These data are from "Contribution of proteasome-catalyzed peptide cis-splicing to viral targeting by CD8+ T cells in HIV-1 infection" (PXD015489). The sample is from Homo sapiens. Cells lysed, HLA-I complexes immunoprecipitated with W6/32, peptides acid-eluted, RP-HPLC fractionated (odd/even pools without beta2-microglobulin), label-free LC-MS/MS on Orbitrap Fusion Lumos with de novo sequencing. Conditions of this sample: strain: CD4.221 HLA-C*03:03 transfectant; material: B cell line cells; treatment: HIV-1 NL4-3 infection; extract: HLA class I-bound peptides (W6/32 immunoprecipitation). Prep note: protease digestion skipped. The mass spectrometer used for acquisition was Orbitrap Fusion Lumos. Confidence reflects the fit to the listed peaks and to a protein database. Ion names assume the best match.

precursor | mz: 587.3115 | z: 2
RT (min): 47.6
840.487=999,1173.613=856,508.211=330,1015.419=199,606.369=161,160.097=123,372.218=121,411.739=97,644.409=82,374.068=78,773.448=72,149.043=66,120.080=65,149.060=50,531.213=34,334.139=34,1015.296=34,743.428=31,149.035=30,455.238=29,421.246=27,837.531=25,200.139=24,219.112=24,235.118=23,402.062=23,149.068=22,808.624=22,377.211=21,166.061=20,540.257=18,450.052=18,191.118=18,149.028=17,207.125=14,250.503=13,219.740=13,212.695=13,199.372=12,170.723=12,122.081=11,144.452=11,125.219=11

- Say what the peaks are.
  [(606.369, "y5"), (743.428, "y6 +H"), (372.218, "y6^2"), (840.487, "y7 +P"), (219.112, "b2 +FA"), (334.139, "b3 +D"), (455.238, "b8^2"), (191.118, "a2"), (1173.613, "precursor"), (120.080, "F immonium")]

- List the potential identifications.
  FADPHGKRVF
Confidence in the match: confident
Close rivals: -

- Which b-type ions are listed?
  b2, b3 and b8.

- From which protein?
  CLIP-associating protein 2 (CLASP2, O75122), residues 703 to 712.